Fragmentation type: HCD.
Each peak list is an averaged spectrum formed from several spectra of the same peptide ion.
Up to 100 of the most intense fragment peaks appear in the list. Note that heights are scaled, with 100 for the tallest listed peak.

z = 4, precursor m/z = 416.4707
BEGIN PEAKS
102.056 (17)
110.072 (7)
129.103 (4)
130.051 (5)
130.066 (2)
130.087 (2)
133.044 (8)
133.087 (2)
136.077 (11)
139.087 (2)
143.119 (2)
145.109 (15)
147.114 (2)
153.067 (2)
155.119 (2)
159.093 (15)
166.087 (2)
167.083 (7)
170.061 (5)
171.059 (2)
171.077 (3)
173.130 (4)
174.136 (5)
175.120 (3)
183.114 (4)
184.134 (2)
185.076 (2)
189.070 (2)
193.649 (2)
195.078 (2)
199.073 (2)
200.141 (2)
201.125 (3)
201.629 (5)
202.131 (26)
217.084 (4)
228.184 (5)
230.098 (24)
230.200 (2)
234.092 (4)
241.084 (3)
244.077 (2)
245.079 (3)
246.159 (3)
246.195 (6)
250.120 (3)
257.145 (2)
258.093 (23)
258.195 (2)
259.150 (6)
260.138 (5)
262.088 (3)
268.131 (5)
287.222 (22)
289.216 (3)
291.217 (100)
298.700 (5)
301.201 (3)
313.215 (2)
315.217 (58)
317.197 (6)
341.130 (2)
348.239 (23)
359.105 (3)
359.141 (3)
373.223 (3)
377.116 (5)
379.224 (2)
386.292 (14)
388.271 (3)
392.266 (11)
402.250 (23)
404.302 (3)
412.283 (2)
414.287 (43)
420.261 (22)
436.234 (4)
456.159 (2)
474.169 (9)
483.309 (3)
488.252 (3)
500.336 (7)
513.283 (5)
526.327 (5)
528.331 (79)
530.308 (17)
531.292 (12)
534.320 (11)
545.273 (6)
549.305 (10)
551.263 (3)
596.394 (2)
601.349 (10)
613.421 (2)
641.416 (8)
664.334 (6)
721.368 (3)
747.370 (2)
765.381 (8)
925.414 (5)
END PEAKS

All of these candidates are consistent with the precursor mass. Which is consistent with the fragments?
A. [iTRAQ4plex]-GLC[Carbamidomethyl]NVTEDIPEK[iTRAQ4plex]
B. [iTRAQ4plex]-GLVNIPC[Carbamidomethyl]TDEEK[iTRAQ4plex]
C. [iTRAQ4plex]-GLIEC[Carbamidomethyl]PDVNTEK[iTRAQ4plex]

B, i.e. [iTRAQ4plex]-GLVNIPC[Carbamidomethyl]TDEEK[iTRAQ4plex]. Matched b and y ions by option: 7 for A, 11 for B and 4 for C.

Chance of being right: 99%
Fragment assignments: {"291.217": "y1", "528.331": "b4", "315.217": "b2", "414.287": "b3", "202.131": "b1", "230.098": "internal PC[Carbamidomethyl]-CO", "258.093": "internal PC[Carbamidomethyl]", "402.250": "y2-H2O", "420.261": "y2", "287.222": "a2", "102.056": "imm. E", "145.109": "intact tag", "386.292": "a3", "531.292": "y3-H2O", "549.305": "y3", "474.169": "internal PC[Carbamidomethyl]TD", "641.416": "b5", "133.044": "imm. C(cam)", "765.381": "y5", "500.336": "a4", "664.334": "y4", "201.629": "y2-H2O 2+", "174.136": "a1", "377.116": "internal C[Carbamidomethyl]TD", "925.414": "y6", "217.084": "internal TD", "234.092": "internal C[Carbamidomethyl]T-CO", "359.105": "internal C[Carbamidomethyl]TD-H2O", "262.088": "internal C[Carbamidomethyl]T", "359.141": "internal PC[Carbamidomethyl]T", "245.079": "internal DE", "613.421": "a5", "244.077": "internal C[Carbamidomethyl]T-H2O", "747.370": "y5-H2O", "199.073": "internal TD-H2O", "341.130": "internal PC[Carbamidomethyl]T-H2O"}